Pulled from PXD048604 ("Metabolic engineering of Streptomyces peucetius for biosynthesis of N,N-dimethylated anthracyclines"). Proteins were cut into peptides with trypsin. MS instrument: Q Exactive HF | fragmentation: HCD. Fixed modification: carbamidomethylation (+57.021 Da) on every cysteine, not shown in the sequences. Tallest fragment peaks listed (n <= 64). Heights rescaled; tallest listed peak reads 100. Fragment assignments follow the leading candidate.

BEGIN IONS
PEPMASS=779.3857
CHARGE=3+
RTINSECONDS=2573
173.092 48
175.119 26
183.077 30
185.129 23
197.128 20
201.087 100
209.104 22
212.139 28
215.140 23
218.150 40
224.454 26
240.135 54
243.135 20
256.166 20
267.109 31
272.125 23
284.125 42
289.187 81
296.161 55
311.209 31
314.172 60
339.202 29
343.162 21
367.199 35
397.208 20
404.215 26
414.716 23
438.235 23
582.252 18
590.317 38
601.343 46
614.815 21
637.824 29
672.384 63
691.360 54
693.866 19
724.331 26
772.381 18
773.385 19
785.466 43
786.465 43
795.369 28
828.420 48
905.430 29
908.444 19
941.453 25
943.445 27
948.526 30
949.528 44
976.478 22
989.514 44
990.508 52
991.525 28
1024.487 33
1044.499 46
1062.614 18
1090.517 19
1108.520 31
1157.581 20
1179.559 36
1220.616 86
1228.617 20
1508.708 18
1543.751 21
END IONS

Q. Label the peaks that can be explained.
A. 173.09 = a2; 183.08 = b2-H2O; 185.13 = int AL; 197.13 = int LT-H2O; 201.09 = b2; 209.10 = int AH; 215.14 = int LT; 218.15 = y2; 243.14 = y5-H2O²⁺; 256.17 = int ALA; 267.11 = int HE; 289.19 = y3; 296.16 = b3-H2O; 314.17 = b3; 367.20 = b4-H2O; 404.22 = y4; 414.72 = y8²⁺; 438.24 = b5-H2O; 590.32 = y6; 614.82 = y12²⁺; 637.82 = b13-H2O²⁺; 691.36 = y7; 772.38 = y15²⁺; 773.39 = p-H2O³⁺; 828.42 = y8; 905.43 = y17²⁺; 908.44 = b18-H2O²⁺; 943.45 = y9; 976.48 = y19²⁺; 1024.49 = b20²⁺; 1044.50 = y10; 1090.52 = b11-H2O; 1108.52 = b11; 1157.58 = y11; 1179.56 = b12; 1228.62 = y12; 1508.71 = b15; 1543.75 = y15

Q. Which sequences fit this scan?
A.
  EALAAAHESLDALTDHTSVDAAK (confidence 0.99)
Further peaks fit a co-eluting peptide: HLRPVAEGEPGELYIAGGQLAR (3+, m/z 778.42): 175.12 = y1; 601.34 = y6; 672.38 = y7; 785.47 = y8; 948.53 = y9; 989.51 = b9